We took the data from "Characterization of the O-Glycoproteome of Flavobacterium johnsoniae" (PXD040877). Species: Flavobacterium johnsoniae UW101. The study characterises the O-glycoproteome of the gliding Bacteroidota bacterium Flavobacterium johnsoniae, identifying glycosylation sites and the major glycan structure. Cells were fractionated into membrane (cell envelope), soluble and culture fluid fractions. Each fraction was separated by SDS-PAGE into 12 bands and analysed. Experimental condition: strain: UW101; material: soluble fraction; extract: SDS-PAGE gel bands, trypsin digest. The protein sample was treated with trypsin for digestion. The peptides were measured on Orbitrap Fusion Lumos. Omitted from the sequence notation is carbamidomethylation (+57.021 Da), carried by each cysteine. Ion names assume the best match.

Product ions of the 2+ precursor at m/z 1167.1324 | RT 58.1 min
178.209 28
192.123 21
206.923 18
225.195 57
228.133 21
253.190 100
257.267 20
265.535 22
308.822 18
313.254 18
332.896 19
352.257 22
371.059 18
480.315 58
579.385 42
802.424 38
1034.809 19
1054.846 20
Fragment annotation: 802.424 -> y(7), 253.190 -> b(2) +[+26.0157]-II, 352.257 -> b(3) +V, 480.315 -> b(4) +Q, 579.385 -> b(5) +V, 225.195 -> a(2), 228.133 -> int(VQ)
Best hit: [+26.0157]-IIVQVAQSYYNLLGLDEQLK
Confidence in the match: tentative, 40%
Neutral mass: 2332.250 Da